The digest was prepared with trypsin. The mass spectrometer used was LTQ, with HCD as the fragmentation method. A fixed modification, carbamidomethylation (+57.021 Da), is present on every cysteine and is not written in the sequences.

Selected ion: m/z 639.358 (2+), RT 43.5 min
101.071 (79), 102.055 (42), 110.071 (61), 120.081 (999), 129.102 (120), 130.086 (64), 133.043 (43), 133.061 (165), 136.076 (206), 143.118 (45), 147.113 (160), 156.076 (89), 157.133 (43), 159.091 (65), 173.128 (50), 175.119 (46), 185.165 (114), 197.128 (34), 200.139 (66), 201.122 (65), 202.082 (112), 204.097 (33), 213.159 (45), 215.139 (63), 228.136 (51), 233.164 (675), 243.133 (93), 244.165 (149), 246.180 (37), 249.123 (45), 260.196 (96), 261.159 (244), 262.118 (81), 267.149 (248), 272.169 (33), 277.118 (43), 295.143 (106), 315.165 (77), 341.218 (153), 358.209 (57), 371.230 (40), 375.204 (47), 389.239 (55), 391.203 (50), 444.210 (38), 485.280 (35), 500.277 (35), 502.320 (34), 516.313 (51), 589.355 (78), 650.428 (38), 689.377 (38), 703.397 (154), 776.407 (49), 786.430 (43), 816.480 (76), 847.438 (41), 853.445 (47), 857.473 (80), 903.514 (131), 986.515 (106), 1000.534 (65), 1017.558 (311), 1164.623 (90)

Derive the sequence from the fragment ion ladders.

Taking the precursor at m/z 639.358 with its charge of 2+, we get a neutral mass of 1276.701 Da.

From the C-terminus, the y series, with water plus one proton (19.018) as its origin:
y1 147.113: +128.095 = K
y2 260.196: +113.083 = L/I
y3 389.239: +129.043 = E
y4 502.320: +113.081 = L/I
y5 589.355: +87.035 = S
y6 703.397: +114.042 = N
y7 816.480: +113.083 = L/I
y8 903.514: +87.034 = S
y9 1017.558: +114.044 = N
y10 1164.623: +147.065 = F
Gap between the last y ion and the whole peptide (MH+): 113.09 = L/I

The b series goes from the N-terminus, and its starting value is a proton (1.007):
b2 261.159: +260.152 = tentatively F + L/I, order unknown
b3 375.204: +114.045 = N

The spectrum is assigned to IFNSLNSLELK, calculated mass 1276.703 Da. Note that the steps do not separate L from I.

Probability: 99%
Labelled peaks: Imm-E = 102.055, Imm-F = 120.081, y1-H2O = 129.102, y1-NH3 = 130.086, y1 = 147.113, int(SL-CO) = 173.128, int(LN-CO) = 200.139, int(SL) = 201.122, int(NS) = 202.082, int(LE-CO) = 215.139, int(LN) = 228.136, a2 = 233.164, int(LE) = 243.133, y2 = 260.196, b2 = 261.159, int(FN) = 262.118, int(NSL) = 315.165, y3-H2O = 371.230, b3 = 375.204, y3 = 389.239, int(NSLE) = 444.210, y9-H2O 2+ = 500.277, y4 = 502.320, y5 = 589.355, y6 = 703.397, y7 = 816.480, y8 = 903.514, y9-NH3 = 1000.534, y9 = 1017.558, y10 = 1164.623